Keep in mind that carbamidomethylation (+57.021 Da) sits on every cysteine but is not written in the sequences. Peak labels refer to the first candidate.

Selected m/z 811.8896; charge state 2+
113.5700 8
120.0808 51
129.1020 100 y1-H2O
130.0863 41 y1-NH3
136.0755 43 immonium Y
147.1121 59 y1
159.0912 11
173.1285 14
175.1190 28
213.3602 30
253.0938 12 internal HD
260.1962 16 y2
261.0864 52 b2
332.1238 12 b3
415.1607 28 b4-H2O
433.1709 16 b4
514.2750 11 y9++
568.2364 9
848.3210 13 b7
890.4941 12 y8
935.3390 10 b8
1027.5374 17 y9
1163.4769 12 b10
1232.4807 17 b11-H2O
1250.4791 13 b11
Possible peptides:
1) YN[Ammonia-loss]ATYHDSLDSLLK [0.75]
2) something unlisted [0.25]
Precursor neutral mass: 1621.765 Da

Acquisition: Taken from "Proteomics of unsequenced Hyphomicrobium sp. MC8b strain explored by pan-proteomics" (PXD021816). The sample material stems from Hyphomicrobium sp. MC8b. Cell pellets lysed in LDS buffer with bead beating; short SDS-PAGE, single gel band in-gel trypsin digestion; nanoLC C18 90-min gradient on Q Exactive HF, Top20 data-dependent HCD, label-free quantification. Sample details: strain: MC8b; material: cells; medium: mineral minimal medium; time: exponential phase; genome: PRJEB40967. The peptides come from proteins digested with trypsin. The mass spectrometer used for acquisition was Q Exactive HF.